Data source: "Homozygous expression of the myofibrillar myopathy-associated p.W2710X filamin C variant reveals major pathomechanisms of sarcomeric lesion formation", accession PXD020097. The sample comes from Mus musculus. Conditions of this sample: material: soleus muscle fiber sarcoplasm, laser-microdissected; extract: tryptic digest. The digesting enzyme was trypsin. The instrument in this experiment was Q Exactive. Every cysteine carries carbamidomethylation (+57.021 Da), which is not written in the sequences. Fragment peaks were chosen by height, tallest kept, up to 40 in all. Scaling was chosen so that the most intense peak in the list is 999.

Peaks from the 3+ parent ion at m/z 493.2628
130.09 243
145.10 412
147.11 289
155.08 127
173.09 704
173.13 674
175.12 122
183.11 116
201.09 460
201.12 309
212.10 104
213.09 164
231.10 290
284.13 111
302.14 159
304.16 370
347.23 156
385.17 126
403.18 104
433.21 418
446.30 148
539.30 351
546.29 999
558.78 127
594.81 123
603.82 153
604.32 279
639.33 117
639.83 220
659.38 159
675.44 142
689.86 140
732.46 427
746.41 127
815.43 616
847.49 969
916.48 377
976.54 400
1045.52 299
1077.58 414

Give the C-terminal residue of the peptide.
K, lysine.

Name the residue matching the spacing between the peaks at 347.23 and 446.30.
The gap comes to 99.07. The residue that fits is valine (V), residue mass 99.07.

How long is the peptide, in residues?
Residues: 14.

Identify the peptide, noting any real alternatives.
VTAETEN(deam)GKTVTVK
Assignment confidence: secure, 99%
Lower-ranked matches: none

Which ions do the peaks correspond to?
| m/z | ion |
|---|---|
| 130.09 | y1-NH3 |
| 145.10 | internal-TA-CO |
| 147.11 | y1 |
| 155.08 | internal-TA-H2O |
| 173.09 | internal-TA |
| 173.13 | a2 |
| 183.11 | b2-H2O |
| 201.09 | internal-AE |
| 201.12 | b2 |
| 213.09 | internal-ET-H2O |
| 231.10 | internal-ET |
| 284.13 | internal-TAE-H2O |
| 302.14 | internal-TAE |
| 347.23 | y3 |
| 403.18 | internal-TAET |
| 446.30 | y4 |
| 539.30 | y10^2+ |
| 594.81 | y11-H2O^2+ |
| 603.82 | y11^2+ |
| 639.33 | y12^2+ |
| 675.44 | y6 |
| 689.86 | y13^2+ |
| 732.46 | y7 |
| 847.49 | y8 |
| 976.54 | y9 |
| 1077.58 | y10 |

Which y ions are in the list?
y1, y3, y4, y6, y7, y8, y9, y10, y11, y12 and y13.

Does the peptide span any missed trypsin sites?
Uncut after K9; total 1.

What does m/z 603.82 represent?
m/z 603.82 is y11^2+: the last 11 residues (ETENGKTVTVK), charge 2+.